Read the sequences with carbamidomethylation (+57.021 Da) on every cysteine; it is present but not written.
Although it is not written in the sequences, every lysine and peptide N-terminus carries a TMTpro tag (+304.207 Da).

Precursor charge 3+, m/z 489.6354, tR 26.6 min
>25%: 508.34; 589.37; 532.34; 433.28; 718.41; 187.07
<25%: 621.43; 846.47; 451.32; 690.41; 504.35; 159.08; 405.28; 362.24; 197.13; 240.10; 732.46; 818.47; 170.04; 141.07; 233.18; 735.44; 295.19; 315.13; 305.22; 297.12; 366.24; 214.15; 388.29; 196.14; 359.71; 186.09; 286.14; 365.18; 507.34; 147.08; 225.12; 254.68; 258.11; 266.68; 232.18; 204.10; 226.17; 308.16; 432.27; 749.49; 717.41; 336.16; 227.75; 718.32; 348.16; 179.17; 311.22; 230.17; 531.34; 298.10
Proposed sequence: GAVGEQLGK - 99%
Mass error: +6.4 ppm
Protein: Tripartite motif-containing protein 72 (TRIM72, Q6ZMU5)
Position in protein: 170-178
Species: Homo sapiens
Neutral mass: 1465.884 Da
Order not fixed by the main ion series: none
What each peak is: 159.08: internal GE-CO | 187.07: internal GE | 226.17: y(1)²⁺ | 240.10: internal EQ-H2O | 254.68: y(2)²⁺ | 258.11: internal EQ | 286.14: internal VGE | 297.12: internal GEQ-H2O | 305.22: cleaved tag | 311.22: y(3)²⁺ | 315.13: internal GEQ | 362.24: b(1) | 405.28: a(2) | 433.28: b(2) | 451.32: y(1) | 504.35: a(3) | 508.34: y(2) | 532.34: b(3) | 589.37: b(4) | 621.43: y(3) | 690.41: a(5) | 718.41: b(5) | 732.46: y(4)-NH3 | 749.49: y(4) | 818.47: a(6) | 846.47: b(6)

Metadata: The material is from Homo sapiens. Experimental condition: material: cells. Proteins were proteolysed with trypsin. For these spectra the fragmentation method was HCD.